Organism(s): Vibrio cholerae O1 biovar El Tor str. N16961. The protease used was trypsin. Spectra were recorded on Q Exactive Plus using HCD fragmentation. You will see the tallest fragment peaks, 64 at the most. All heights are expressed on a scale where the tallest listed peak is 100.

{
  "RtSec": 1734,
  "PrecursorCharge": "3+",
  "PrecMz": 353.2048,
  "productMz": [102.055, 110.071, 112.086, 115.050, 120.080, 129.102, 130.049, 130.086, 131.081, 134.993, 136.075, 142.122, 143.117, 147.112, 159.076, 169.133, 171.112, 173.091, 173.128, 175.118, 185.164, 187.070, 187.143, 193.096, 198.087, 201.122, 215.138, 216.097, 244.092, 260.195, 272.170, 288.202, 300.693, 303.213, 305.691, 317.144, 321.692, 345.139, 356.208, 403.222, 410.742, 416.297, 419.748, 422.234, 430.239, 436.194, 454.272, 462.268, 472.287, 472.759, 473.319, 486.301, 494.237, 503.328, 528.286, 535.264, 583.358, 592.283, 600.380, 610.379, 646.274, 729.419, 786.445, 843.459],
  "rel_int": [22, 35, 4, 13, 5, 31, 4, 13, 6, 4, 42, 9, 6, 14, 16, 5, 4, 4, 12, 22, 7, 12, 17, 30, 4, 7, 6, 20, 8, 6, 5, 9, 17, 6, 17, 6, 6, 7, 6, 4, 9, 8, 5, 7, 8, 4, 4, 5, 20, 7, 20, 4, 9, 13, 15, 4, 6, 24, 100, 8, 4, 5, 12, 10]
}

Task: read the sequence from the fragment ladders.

The precursor ion at m/z 353.2048 carries charge 3+, so its neutral mass is 1056.593 Da.

y series, C-terminal end first, starting from the mass of water plus a proton (19.018):
y1 147.112: +128.094 = K
y2 303.213: +156.101 = R
y3 416.297: +113.084 = L/I
y4 503.328: +87.031 = S
y5 600.380: +97.052 = P
y6 729.419: +129.039 = E
y7 786.445: +57.026 = G
y8 843.459: +57.014 = G
The whole peptide (MH+) lies 214.14 above the last y ion, matching a gap, perhaps L/I + T

That gives <214.14>GGEPSLRK; these steps do not settle the rest. Each L may be isoleucine.

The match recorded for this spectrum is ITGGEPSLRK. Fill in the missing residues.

- IT: calculated 214.132, observed 214.14
Peptide mass: 1056.593 Da (calculated).

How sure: firm
Interpreted peaks: 102.055 -> imm E, 112.086 -> imm R-NH3, 129.102 -> y1-H2O, 130.086 -> y1-NH3, 147.112 -> y1, 187.143 -> a2, 198.087 -> internal-TGG-H2O, 215.138 -> b2, 216.097 -> internal-TGG, 244.092 -> internal-GGE, 300.693 -> y5^2, 303.213 -> y2, 345.139 -> internal-TGGE, 356.208 -> y6-H2O^2, 416.297 -> y3, 422.234 -> y8^2, 454.272 -> internal-PSLR, 472.759 -> y9^2, 486.301 -> y4-NH3, 503.328 -> y4, 583.358 -> y5-NH3, 600.380 -> y5, 729.419 -> y6, 786.445 -> y7, 843.459 -> y8